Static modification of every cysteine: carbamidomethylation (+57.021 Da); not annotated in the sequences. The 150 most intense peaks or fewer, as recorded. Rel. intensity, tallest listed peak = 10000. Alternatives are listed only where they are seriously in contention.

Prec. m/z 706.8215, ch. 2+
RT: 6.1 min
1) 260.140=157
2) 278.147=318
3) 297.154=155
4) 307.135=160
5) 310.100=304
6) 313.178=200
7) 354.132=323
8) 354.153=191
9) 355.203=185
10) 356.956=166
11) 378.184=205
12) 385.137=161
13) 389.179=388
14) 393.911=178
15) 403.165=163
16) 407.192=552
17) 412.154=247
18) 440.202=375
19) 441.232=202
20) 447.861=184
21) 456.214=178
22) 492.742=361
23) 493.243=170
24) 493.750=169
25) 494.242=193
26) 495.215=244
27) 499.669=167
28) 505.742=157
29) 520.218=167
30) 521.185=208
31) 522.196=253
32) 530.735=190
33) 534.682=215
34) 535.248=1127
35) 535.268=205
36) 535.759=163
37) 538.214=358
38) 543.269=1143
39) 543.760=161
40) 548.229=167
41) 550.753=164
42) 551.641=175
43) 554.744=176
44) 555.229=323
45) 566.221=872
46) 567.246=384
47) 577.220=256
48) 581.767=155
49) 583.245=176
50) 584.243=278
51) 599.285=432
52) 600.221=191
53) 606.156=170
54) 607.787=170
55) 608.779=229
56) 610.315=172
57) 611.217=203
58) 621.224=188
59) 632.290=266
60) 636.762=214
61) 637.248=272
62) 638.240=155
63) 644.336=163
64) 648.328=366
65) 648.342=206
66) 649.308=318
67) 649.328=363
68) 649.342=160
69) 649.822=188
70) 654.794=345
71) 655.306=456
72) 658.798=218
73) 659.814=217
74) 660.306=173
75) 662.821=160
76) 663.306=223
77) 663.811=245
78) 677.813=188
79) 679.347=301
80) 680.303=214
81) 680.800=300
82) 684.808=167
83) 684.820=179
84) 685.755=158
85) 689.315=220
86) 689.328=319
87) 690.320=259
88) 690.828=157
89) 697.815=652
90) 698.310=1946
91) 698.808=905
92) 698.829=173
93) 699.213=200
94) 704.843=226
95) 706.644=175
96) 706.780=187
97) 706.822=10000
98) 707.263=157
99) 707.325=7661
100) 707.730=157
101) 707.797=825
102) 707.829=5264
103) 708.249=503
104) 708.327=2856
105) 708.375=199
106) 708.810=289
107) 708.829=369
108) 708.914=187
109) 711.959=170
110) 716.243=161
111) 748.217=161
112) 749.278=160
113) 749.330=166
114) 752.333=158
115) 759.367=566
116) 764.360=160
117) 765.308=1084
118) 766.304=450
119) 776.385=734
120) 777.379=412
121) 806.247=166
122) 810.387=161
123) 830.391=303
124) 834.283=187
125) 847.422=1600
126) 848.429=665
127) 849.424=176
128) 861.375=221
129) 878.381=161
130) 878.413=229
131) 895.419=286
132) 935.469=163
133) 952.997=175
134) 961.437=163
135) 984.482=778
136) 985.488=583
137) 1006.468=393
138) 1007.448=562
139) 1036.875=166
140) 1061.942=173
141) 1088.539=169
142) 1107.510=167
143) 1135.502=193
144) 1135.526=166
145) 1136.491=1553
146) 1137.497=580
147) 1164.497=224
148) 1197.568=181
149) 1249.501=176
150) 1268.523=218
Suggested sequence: N[-17.0265]TETHAQLQEMK [0.75]; none of these [0.25]
Observed mass: 1411.628 Da
Marked peaks:
260.140  y2-H2O
278.147  y2
310.100  b3-H2O
389.179  y3-H2O
407.192  y3
492.742  y8^2
493.243  y8^2 13C
495.215  b9-NH3^2
535.248  y4
543.269  y9^2
566.221  b5
599.285  y10-NH3^2
607.787  y10^2
637.248  b6
648.342  y5
649.308  y11-H2O^2
649.342  y5 13C
697.815  precursor-H2O^2
698.310  precursor-NH3^2
698.808  precursor-NH3^2 13C
706.822  precursor^2
707.325  precursor^2 13C
707.829  precursor^2 13C2
708.327  precursor^2 13C3
759.367  y6-NH3
765.308  b7
766.304  b7 13C
776.385  y6
830.391  y7-NH3
847.422  y7
848.429  y7 13C
849.424  y7 13C2
861.375  b8-NH3
878.381  b8
984.482  y8
985.488  y8 13C
1135.502  b10
1249.501  b11-NH3

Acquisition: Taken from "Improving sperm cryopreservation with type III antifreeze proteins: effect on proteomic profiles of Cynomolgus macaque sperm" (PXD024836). The digestion used trypsin. The instrument used was timsTOF Pro.